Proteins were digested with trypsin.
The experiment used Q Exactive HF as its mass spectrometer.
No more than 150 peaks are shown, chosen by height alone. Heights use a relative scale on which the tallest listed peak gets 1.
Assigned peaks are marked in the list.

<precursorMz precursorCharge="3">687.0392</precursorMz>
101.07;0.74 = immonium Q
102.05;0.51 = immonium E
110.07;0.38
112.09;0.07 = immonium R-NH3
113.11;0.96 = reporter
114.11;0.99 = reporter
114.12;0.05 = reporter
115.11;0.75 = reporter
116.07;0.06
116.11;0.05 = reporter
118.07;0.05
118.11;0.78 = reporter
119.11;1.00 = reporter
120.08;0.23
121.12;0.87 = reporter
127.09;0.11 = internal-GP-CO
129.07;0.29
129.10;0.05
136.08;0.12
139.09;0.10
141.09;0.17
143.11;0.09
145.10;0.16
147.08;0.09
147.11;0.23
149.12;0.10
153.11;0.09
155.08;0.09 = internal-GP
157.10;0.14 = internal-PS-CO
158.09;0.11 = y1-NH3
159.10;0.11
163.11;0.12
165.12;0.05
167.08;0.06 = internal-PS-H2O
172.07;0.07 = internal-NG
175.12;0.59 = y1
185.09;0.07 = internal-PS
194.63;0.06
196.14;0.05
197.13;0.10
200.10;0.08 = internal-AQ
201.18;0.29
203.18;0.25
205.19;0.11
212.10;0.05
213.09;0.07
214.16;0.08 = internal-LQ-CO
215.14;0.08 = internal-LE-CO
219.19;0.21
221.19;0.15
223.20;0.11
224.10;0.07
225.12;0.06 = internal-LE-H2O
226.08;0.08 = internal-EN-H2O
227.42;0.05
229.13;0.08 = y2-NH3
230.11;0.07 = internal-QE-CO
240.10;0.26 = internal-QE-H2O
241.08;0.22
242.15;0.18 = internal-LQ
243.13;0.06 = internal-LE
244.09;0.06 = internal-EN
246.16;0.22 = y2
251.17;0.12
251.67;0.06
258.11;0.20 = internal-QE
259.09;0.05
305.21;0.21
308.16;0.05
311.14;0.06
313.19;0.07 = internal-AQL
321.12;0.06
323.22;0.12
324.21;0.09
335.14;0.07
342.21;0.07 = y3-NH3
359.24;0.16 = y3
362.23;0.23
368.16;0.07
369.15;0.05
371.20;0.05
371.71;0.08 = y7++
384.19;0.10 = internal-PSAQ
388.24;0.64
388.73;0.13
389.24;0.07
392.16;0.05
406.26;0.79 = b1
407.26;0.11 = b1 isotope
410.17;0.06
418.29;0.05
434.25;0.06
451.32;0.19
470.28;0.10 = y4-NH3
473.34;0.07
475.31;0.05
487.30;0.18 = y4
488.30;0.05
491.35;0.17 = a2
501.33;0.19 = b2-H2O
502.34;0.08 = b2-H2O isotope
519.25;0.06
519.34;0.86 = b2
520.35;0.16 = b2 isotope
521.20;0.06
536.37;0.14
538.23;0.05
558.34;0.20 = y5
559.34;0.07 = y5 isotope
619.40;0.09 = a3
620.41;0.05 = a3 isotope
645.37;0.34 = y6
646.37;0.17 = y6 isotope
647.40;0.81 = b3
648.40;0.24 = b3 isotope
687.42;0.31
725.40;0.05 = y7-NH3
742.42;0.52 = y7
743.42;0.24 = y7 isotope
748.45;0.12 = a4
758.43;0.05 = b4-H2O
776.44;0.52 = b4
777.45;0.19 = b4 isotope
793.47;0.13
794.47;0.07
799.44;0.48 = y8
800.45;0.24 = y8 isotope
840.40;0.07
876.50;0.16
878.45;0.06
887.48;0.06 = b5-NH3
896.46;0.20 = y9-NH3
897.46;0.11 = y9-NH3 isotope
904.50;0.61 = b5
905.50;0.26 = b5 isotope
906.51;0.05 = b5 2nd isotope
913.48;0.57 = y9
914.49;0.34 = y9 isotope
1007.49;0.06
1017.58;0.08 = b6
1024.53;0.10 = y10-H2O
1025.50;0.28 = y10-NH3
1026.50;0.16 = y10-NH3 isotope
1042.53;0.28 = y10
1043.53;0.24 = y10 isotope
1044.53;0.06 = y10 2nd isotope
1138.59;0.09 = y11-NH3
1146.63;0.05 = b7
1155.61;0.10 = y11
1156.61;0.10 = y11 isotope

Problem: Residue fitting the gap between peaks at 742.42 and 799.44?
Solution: A difference of 57.02 is observed; it matches glycine (G), residue mass 57.02.

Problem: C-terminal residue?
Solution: That is arginine (R).

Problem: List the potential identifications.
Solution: (itraq8)-TLQEQLENGPSAQLAR, 0.99

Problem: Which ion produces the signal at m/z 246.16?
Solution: You are looking at y2 at m/z 246.16, which corresponds to the last 2 residues (AR), charge 1+.

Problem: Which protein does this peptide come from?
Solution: Ribosome-binding protein 1 (RRBP1, A0A452FQ35), residues 933 to 948.

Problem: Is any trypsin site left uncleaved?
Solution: Missed cleavages: none.